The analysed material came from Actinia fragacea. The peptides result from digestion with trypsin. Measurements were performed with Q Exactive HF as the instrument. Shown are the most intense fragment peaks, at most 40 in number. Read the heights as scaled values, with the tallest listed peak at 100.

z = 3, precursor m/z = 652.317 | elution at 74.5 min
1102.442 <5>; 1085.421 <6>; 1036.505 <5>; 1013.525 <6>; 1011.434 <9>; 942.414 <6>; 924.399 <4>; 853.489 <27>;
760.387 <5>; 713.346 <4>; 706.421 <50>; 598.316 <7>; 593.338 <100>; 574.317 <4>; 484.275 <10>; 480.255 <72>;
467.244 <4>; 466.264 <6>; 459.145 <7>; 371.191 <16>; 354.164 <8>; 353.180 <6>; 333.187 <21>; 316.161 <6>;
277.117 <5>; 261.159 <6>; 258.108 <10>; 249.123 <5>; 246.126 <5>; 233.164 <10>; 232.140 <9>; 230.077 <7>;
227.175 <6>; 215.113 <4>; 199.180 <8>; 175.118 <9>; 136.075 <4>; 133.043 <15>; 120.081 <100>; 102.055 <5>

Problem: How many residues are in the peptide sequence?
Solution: A total of 16 residues.

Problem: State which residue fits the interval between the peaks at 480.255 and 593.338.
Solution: Observed difference: 113.083. Matching residue: leucine or isoleucine (L/I). Residue mass: 113.084.

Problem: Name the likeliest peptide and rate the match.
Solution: QELLNDNDC[Carbamidomethyl]FILFTGR (confidence 0.99)

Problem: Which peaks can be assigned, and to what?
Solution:
  175.118 y(1)
  232.140 y(2)
  333.187 y(3)
  480.255 y(4)
  593.338 y(5)
  706.421 y(6)
  853.489 y(7)
  1013.525 y(8)
  258.108 b(2)
  371.191 b(3)
  484.275 b(4)
  598.316 b(5)
  713.346 b(6)
  942.414 b(8)
  1102.442 b(9)
  215.113 y(2)-NH3
  316.161 y(3)-NH3
  353.180 b(3)-H2O
  354.164 b(3)-NH3
  466.264 b(4)-H2O
  467.244 b(4)-NH3
  924.399 b(8)-H2O
  1085.421 b(9)-NH3
  199.180 internal LL-CO
  227.175 internal LL
  230.077 internal ND
  233.164 internal FI-CO
  249.123 internal FT
  261.159 internal FI
  459.145 internal NDND
  102.055 imm(E)
  120.081 imm(F)
  133.043 imm(C(cam))

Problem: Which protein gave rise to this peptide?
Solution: Adseverin-like (LOC116296709, A0A6P8I6H3, Actinia tenebrosa), residues 289 to 304.